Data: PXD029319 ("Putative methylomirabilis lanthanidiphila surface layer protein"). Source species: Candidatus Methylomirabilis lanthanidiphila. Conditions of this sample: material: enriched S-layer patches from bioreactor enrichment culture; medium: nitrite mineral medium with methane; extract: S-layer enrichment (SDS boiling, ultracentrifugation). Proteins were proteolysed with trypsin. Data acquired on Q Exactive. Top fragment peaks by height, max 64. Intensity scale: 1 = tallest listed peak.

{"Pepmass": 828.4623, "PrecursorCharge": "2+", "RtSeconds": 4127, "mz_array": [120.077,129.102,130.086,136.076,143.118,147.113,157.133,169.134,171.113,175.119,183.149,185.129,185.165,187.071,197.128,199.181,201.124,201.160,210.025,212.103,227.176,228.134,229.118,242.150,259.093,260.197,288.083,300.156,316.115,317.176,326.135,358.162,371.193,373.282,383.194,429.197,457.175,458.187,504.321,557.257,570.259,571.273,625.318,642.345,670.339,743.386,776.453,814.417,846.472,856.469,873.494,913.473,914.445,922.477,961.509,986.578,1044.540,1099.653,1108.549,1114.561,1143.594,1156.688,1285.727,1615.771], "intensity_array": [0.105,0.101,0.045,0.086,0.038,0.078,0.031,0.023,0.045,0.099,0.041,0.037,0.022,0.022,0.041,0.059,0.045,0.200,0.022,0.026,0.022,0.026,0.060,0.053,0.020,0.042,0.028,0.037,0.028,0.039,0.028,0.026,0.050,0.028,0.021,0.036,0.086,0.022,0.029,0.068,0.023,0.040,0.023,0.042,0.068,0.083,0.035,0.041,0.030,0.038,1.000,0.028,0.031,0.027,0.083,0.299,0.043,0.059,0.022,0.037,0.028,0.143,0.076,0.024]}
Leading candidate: AAVEEGIIPGGGVAFLR, 99%
Molecular formula: C75H122N20O22 | Explained intensity: 59% | Backbone bonds with an ion: 7 of 16 | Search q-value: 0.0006 | Protein: Chaperonin GroEL (groEL, A0A564ZLJ9) | Location: 405-421 | Neutral mass: 1654.910 Da | Residues the ladder does not order: A1-V3, P9-L16
Interpreted peaks: {"175.119": "y1 +R", "873.494": "y9", "986.578": "y10 +I", "1099.653": "y11 +I", "1156.688": "y12 +G", "1285.727": "y13 +E", "242.150": "b3 +AAV", "371.193": "b4 +E", "557.257": "b6 +EG", "670.339": "b7 +I", "856.469": "y9-NH3", "642.345": "a7", "143.118": "internal AV-CO", "171.113": "internal AV", "187.071": "internal EG", "199.181": "internal II-CO", "201.124": "internal VE-CO", "212.103": "internal PGG", "227.176": "internal II", "228.134": "internal GVA", "229.118": "internal VE", "259.093": "internal EE", "300.156": "internal AVE", "316.115": "internal EEG", "358.162": "internal VEE", "429.197": "internal AVEE"}